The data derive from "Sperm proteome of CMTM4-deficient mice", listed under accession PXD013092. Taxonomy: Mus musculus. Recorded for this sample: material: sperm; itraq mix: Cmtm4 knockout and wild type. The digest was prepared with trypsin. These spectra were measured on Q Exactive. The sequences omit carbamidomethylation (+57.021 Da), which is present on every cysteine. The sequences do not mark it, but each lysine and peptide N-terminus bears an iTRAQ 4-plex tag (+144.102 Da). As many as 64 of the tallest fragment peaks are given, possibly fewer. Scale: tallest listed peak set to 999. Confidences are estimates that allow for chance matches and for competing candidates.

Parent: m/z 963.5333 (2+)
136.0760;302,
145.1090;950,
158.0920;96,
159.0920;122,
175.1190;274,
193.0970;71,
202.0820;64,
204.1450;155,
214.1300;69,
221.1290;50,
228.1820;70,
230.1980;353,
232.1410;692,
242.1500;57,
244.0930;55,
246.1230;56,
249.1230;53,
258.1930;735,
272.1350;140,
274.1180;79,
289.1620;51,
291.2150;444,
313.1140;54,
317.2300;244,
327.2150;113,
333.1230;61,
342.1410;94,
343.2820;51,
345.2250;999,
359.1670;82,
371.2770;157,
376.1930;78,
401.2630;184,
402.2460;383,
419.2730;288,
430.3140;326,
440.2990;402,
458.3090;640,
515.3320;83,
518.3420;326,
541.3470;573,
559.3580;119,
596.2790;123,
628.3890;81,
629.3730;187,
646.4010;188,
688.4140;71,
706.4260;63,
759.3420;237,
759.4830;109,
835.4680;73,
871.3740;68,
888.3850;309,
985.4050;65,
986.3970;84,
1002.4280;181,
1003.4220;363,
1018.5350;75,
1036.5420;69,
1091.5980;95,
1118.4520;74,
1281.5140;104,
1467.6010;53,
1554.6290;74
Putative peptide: SLITFEGGSMIQVQK
ID confidence: 0.99
Modifications: only the fixed ones
Matched intensity: 63%
Bonds covered: 12 of 14
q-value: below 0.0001
Organism: Mus musculus
Observed mass: 1925.052 Da
Labelled peaks:
whole tag	145.11
int(GGS)	202.08
a1	204.15
int(TF-28)	221.13
b1	232.14
int(IQ)	242.15
int(EGG)	244.09
int(TF)	249.12
y1	291.22
a2	317.23
b2-18	327.22
int(GGSM)	333.12
b2	345.23
y2-18	401.26
y2-17	402.25
y2	419.27
a3	430.31
b3-18	440.30
b3	458.31
y3	518.34
b4-18	541.35
b4	559.36
y4-18	628.39
y4-17	629.37
y4	646.40
b5-18	688.41
b5	706.43
y5	759.48
b6	835.47
b9-18	1018.54
b9	1036.54
y9	1091.60